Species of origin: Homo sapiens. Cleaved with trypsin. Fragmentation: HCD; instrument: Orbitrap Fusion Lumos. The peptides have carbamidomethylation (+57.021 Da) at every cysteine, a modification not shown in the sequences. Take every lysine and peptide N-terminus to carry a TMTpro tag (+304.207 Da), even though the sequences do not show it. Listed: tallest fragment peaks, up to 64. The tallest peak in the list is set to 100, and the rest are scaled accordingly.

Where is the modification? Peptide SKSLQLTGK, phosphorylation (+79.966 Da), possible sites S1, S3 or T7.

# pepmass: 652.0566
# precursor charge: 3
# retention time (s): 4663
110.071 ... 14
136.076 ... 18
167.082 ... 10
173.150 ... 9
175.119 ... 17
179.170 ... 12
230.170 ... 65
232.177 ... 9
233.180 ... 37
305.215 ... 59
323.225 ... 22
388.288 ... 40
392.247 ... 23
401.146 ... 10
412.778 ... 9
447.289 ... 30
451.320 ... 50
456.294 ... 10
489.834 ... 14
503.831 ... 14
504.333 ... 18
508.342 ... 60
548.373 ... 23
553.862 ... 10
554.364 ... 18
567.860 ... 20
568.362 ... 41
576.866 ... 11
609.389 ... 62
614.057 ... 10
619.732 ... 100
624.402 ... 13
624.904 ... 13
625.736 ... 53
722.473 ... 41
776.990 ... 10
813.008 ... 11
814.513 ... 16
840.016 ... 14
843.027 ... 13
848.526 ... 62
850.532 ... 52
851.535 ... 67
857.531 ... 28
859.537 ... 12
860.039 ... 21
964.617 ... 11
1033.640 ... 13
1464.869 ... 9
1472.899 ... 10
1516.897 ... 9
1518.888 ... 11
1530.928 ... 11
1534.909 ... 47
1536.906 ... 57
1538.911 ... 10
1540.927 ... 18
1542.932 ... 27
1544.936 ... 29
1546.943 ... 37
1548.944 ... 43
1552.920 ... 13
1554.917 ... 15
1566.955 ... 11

The site turns out to be S3: SKS[+79.9663]LQLTGK. Judged by b1+ at 392.247 and b2++ at 412.778, the fit is to S3 and not to S1. Take y3+ at 609.389, y4+ at 722.473 and y5+ at 850.532: this evidence fits S3 and not T7.

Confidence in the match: high
Matched peaks: y1+ = 451.320 | y2+ = 508.342 | y3+ = 609.389 | y4+ = 722.473 | y5+ = 850.532 | b1+ = 392.247 | b2++ = 412.778 | b3-H3PO4++ = 447.289 | b4-H3PO4++ = 503.831 | b5-H3PO4++ = 567.860 | b6-H3PO4++ = 624.402 | whole tag = 305.215 | b6-H3PO4++ 13C = 624.904